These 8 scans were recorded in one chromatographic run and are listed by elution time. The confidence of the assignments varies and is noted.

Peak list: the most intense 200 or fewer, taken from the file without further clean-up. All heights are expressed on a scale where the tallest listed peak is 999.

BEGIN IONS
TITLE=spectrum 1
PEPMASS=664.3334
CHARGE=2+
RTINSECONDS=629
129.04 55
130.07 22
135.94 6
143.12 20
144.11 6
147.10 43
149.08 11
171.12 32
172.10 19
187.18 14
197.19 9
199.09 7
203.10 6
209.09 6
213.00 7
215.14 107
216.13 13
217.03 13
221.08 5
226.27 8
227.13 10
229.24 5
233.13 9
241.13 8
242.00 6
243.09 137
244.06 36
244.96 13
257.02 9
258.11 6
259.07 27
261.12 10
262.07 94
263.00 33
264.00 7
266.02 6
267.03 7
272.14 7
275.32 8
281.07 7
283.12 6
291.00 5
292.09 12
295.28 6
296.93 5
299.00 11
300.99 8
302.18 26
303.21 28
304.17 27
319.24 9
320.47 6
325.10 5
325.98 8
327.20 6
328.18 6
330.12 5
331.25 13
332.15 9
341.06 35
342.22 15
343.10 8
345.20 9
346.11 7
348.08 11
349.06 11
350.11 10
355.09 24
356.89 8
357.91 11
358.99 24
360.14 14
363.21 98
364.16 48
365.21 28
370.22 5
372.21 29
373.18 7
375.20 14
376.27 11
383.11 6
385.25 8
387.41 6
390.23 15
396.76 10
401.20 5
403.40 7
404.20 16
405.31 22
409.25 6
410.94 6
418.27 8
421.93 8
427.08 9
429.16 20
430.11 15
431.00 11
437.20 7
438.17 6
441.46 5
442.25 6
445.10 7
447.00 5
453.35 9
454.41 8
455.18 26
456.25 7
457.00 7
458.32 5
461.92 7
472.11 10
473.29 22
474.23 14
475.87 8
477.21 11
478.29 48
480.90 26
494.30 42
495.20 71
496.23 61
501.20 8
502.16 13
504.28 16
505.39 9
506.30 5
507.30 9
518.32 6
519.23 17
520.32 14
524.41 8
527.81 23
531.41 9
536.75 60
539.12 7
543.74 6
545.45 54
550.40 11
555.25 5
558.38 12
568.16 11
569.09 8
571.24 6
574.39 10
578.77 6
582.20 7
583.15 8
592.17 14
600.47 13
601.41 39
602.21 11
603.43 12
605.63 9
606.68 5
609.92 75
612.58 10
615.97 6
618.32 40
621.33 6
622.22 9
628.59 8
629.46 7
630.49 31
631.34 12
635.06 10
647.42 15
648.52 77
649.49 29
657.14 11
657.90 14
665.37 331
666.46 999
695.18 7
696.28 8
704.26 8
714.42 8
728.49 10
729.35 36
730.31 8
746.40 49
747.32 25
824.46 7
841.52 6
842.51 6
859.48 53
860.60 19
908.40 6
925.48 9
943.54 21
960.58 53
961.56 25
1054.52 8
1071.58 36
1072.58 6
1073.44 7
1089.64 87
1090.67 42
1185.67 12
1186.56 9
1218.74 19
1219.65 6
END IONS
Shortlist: no confident match

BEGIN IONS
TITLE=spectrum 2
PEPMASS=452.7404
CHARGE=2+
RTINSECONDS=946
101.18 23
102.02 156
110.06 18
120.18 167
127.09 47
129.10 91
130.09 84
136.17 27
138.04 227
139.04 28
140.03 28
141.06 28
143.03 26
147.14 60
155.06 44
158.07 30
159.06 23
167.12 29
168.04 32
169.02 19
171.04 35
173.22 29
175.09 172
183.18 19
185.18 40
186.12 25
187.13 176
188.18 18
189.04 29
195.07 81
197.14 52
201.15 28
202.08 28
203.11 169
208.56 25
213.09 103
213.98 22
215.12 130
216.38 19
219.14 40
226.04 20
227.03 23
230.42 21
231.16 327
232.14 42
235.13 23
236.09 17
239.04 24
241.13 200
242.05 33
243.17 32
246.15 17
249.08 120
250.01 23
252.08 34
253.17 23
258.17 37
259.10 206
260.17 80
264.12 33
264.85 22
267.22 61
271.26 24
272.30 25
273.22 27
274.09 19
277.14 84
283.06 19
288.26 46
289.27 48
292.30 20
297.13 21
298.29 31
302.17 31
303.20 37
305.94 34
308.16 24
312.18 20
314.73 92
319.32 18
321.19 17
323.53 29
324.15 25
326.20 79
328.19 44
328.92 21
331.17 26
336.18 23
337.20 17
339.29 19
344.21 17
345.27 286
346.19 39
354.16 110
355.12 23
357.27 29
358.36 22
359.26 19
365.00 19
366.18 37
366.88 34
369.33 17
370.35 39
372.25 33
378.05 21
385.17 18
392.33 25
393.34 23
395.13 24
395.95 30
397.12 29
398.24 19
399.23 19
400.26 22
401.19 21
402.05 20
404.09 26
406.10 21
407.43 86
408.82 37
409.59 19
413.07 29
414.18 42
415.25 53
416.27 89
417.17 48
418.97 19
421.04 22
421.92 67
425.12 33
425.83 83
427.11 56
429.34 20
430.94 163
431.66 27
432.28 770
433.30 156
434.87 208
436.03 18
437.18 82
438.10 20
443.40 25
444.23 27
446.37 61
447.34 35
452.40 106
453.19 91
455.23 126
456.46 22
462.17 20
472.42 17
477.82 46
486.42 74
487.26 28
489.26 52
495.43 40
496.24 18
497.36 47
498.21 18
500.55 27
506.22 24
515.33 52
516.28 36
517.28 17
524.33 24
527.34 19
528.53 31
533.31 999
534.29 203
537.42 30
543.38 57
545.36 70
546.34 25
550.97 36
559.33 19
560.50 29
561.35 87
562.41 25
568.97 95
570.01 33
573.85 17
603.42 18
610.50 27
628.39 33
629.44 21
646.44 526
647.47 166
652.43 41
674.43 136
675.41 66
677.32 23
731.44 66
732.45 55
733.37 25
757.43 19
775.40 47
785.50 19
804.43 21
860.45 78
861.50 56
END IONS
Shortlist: {"EELTSGIR": "98%"}
Formula: C37H65N11O15
Calculated mass: 903.4662 Da
Bonds covered: 7 of 7
Order not fixed by the main ion series: none
Annotated peaks: y_1 (175.09), y_2 (288.26), y_3 (345.27), y_4 (432.28), y_5 (533.31), y_6 (646.44), y_7 (775.40), b_2 (259.10), b_3 (372.25), y_5-H2O (515.33), y_6-H2O (628.39), b_2-H2O (241.13), b_3-H2O (354.16), b_4-H2O (455.23), a_1 (102.02), a_2 (231.16), b_3-H2O isotope (355.12), y_4 isotope (433.30), y_5 isotope (534.29), y_6 isotope (647.47)

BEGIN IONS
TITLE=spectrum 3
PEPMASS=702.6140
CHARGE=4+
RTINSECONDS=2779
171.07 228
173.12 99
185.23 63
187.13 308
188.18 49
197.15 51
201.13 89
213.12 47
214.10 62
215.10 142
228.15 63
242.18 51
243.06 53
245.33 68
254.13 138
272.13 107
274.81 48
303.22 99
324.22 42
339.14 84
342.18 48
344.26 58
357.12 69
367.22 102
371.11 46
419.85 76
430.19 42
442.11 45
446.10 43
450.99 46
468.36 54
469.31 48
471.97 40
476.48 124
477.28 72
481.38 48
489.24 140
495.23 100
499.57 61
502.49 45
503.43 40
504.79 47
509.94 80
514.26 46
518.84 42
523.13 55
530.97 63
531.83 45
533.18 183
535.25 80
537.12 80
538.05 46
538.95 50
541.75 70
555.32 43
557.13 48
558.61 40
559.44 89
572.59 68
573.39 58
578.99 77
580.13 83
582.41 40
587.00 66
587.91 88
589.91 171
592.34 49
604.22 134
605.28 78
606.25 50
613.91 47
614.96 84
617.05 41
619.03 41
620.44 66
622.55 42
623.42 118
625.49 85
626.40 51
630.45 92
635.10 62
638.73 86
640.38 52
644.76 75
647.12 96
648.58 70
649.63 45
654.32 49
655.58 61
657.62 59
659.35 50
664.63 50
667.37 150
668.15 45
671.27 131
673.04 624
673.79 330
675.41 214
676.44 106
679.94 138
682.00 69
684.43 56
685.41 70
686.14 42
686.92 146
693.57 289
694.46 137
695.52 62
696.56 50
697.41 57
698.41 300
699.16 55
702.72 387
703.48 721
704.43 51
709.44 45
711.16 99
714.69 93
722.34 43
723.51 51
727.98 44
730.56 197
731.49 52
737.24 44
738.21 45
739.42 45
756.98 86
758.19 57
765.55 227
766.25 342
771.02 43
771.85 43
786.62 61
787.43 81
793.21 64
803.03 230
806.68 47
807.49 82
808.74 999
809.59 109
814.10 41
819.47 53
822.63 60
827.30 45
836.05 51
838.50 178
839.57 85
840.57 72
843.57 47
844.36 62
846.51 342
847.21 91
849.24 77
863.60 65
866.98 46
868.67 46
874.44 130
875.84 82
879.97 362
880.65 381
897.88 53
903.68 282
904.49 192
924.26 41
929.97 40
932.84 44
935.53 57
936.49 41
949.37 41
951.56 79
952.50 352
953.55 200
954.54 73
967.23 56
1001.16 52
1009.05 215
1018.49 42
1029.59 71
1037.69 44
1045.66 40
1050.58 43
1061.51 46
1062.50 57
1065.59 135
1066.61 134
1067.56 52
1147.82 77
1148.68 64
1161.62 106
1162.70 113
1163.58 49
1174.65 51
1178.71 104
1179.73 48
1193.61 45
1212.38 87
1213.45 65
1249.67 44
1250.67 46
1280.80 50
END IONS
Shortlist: {"VATIEYDPNRTANIALLNYADGEKR": "99%"}
Formula: C122H195N35O41
Calculated mass: 2806.4250 Da
Bonds covered: 13 of 24
Order not fixed by the main ion series: V1-A2, Y6-I14, G22-E23, K24-R25
Annotated peaks: y_2 (303.22), y_4 (489.24), y_5 (604.22), y_6 (675.41), y_7 (838.50), y_8 (952.50), y_9 (1065.59), y_10 (1178.71), y_10 2+ (589.91), y_11 (1249.67), y_11 2+ (625.49), y_21 2+ (1212.38), y_21 3+ (808.74), y_22 3+ (846.51), y_23 3+ (879.97), b_2 (171.07), b_3 (272.13), b_5 (514.26), y_10-NH3 (1161.62), b_3-H2O (254.13), b_4-H2O (367.22), y_18 3+ or y_12-H2O 2+ (673.04), y_20 3+ or y_14-H2O 2+ (765.55), precursor-H2O 4+ (698.41), y_6 isotope (676.44), y_7 isotope (839.57), y_8 isotope (953.55), y_10 isotope (1179.73)

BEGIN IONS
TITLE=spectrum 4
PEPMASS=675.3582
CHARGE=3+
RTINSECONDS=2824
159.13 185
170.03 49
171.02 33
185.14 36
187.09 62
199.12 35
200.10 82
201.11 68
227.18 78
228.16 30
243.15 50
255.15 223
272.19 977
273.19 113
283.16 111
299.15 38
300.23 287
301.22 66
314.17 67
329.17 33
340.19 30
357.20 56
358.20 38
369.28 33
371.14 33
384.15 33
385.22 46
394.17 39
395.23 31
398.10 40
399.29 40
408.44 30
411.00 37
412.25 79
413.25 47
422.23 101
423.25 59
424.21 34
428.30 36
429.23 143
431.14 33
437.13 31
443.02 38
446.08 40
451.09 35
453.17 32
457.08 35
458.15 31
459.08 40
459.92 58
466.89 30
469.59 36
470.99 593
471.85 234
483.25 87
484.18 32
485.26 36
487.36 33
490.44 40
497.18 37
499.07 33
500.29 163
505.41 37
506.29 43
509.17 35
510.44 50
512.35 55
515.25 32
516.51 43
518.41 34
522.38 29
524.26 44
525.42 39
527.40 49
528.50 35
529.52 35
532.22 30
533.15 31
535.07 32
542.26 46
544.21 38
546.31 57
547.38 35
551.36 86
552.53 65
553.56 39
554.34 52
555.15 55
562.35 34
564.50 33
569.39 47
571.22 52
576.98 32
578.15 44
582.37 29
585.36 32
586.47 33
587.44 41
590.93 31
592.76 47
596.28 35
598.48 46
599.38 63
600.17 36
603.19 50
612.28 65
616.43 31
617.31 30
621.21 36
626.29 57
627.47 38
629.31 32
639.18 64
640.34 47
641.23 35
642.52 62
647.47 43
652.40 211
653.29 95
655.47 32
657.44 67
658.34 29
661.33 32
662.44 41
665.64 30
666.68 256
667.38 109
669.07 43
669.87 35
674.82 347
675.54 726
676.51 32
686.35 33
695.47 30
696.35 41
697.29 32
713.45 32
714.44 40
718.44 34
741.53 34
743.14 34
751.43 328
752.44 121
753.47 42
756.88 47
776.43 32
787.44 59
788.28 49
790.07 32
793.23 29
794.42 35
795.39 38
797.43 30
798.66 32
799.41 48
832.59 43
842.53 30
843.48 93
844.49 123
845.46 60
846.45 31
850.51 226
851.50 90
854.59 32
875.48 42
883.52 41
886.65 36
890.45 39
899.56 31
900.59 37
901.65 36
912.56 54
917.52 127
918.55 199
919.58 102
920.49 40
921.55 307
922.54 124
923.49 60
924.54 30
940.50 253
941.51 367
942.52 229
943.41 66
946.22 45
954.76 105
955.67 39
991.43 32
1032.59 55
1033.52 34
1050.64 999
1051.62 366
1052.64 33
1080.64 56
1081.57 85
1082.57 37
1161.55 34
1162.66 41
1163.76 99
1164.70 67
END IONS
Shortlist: none found

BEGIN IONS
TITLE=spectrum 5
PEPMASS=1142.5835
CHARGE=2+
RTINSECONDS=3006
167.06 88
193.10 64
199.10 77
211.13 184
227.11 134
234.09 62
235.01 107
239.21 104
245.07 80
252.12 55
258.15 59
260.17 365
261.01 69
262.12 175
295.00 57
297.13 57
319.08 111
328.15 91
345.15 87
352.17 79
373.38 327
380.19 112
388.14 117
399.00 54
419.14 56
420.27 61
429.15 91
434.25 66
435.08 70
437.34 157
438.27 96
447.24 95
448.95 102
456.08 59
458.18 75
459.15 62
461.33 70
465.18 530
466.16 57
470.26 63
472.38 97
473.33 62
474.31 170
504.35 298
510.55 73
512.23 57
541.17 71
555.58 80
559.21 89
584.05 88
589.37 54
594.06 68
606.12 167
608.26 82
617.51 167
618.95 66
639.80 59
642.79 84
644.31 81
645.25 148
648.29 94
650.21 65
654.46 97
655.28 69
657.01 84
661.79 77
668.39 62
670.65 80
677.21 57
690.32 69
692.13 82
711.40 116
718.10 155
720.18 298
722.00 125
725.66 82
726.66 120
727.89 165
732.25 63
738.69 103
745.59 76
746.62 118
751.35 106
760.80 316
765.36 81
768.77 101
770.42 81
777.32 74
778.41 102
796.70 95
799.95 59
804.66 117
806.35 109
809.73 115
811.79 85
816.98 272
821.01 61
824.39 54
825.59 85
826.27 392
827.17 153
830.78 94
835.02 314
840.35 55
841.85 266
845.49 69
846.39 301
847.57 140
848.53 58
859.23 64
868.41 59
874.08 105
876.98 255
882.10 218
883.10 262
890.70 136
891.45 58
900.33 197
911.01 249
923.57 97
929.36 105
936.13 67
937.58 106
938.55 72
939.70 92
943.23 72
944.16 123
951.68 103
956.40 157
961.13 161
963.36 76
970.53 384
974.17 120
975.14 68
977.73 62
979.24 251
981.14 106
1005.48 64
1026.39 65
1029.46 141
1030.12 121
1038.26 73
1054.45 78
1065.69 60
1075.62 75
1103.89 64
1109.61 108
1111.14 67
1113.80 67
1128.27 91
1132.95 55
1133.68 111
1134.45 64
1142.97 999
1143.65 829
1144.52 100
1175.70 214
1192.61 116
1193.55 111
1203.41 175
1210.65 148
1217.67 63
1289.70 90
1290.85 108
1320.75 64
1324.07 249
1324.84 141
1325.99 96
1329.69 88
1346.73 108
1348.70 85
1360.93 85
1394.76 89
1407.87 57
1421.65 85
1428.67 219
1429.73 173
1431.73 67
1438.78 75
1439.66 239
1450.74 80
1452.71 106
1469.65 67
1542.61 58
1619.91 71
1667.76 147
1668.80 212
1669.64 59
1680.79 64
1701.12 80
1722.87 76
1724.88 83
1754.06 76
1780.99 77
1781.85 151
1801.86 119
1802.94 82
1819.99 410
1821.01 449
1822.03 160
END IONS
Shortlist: unidentified

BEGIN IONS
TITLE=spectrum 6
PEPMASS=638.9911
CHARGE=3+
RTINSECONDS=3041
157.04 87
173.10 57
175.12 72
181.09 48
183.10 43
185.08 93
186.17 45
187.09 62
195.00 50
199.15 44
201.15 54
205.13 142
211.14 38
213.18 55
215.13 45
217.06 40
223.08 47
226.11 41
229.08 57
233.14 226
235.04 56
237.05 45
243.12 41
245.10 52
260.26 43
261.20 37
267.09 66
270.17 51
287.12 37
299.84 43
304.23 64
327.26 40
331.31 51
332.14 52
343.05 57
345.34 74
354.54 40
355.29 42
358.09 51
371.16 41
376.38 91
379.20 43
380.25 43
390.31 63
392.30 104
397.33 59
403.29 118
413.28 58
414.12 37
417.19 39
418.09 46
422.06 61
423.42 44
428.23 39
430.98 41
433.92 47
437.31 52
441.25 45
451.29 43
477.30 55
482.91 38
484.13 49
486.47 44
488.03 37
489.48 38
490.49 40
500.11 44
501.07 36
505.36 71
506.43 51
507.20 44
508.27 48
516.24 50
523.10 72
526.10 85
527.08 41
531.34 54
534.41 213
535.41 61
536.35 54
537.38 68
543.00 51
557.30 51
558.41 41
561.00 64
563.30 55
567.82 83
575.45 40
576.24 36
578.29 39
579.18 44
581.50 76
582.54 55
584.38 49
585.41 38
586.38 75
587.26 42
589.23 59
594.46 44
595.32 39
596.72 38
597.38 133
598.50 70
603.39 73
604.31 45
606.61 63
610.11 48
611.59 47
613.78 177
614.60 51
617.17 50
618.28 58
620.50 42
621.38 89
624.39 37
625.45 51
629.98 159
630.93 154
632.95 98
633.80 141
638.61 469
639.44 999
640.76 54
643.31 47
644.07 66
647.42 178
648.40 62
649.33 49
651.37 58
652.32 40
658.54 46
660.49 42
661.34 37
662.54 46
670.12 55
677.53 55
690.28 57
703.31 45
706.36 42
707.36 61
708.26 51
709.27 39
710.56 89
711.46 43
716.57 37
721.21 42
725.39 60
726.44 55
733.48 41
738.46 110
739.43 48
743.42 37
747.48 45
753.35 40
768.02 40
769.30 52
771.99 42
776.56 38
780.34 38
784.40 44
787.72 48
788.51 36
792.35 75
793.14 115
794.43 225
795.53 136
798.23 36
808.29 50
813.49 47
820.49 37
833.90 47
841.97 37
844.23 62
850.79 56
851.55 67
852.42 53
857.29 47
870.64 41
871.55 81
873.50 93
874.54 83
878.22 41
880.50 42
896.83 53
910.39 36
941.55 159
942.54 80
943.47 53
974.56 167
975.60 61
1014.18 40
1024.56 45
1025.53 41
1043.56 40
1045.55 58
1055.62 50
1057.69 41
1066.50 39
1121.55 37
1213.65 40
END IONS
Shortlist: {"TDKYQAYATYLAEHIK": "95%"}
Formula: C88H131N21O27
Calculated mass: 1913.9523 Da
Bonds covered: 10 of 15
Order not fixed by the main ion series: T1-D2, K3-Y4, Q5-A6, A12-E13, I15-K16
Annotated peaks: y_2 (260.26), y_3 (397.33), y_5 (597.38), y_6 (710.56), y_7 (873.50), y_8 (974.56), y_8 2+ (488.03), y_9 (1045.55), b_2 (217.06), b_4 (508.27), b_6 (707.36), b_8 (941.55), b_10 2+ (603.39), b_5-H2O (618.28), y_6 isotope (711.46), b_8 isotope (942.54), y_8 isotope (975.60)

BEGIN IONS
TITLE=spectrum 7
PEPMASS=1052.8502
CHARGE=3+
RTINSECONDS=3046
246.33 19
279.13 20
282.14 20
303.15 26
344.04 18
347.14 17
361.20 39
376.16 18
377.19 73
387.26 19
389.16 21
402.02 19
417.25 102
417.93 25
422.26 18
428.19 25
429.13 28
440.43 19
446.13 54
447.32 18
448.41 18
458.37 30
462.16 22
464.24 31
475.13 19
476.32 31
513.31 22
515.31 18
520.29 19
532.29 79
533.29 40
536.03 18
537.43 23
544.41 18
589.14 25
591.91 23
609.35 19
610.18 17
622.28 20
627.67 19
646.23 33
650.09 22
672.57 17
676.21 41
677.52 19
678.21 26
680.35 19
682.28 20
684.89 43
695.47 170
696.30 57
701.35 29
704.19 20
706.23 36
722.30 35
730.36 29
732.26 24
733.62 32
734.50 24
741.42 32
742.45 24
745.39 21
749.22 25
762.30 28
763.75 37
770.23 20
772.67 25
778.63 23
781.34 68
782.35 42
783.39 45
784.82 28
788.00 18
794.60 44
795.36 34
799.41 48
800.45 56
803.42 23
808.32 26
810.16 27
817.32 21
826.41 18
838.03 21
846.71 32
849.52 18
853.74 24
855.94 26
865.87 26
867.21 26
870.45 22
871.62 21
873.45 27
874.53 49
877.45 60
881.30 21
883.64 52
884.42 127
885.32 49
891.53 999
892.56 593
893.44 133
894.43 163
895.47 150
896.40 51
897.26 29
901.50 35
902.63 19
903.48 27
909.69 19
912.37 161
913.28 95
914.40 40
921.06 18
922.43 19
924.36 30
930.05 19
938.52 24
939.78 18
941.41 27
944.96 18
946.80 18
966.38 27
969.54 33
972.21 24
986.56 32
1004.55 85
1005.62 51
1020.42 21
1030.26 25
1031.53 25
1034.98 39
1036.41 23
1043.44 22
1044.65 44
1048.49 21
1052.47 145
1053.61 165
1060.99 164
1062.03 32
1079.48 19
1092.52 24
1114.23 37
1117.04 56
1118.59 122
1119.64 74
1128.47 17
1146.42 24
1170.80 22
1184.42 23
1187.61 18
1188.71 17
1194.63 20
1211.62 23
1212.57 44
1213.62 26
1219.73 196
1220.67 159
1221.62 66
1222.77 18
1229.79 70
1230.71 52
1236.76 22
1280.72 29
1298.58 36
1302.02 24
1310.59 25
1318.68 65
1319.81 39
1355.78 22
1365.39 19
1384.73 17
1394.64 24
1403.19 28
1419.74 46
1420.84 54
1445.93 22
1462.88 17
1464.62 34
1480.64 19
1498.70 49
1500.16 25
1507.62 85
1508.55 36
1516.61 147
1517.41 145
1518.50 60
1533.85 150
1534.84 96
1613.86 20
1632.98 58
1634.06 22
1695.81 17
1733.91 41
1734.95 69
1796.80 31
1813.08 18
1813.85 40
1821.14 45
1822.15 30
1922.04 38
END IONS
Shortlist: no reliable match

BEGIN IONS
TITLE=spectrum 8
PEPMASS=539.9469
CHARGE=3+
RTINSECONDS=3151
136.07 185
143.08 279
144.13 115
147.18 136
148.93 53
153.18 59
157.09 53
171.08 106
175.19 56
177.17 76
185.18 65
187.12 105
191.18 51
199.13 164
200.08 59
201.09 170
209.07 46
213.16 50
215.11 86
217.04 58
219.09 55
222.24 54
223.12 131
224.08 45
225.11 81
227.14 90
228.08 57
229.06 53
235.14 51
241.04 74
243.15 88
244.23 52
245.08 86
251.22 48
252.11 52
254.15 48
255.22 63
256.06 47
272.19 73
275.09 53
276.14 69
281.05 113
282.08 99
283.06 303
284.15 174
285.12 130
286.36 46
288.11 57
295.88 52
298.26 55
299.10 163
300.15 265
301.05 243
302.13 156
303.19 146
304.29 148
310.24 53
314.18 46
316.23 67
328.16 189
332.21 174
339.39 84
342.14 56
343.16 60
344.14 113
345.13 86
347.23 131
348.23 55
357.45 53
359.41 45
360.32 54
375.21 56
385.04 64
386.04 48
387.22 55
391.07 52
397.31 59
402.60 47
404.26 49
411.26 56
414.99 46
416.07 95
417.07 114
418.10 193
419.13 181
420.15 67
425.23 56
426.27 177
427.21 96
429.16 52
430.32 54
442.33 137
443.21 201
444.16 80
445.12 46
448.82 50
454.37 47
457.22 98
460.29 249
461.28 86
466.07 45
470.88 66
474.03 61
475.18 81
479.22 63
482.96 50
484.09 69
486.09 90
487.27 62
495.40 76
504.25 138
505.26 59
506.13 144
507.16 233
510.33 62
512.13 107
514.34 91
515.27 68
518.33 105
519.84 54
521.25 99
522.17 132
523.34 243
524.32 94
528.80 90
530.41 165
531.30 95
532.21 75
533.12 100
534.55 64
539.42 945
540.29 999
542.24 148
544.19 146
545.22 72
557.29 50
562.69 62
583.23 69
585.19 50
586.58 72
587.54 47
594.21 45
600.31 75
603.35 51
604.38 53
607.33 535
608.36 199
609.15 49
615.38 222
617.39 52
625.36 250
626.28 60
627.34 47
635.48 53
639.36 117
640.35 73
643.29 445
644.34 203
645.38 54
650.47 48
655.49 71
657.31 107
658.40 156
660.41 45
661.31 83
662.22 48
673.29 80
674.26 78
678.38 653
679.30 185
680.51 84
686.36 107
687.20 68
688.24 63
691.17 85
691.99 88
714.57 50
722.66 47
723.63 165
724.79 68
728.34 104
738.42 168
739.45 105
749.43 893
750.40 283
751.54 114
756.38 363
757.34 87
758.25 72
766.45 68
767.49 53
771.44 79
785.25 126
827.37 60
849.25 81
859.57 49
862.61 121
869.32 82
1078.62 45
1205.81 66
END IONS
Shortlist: no confident match

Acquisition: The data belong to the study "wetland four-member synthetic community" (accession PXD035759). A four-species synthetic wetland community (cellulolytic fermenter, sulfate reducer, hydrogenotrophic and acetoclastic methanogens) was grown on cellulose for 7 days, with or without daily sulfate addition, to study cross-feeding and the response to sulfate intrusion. Sample conditions: organism: Ruminiclostridium cellulolyticum + Desulfovibrio vulgaris + Methanospirillum hungatei + Methanosaeta concilii; strain: H10 + Hildenborough + JF-1 + GP6; material: cells (quad-culture cell pellet); medium: modified VM medium with 10 g/L cellulose. Digest: trypsin. Instrument: LTQ Orbitrap Elite, HCD. Fragment masses are of low resolution, good to about 0.5 m/z.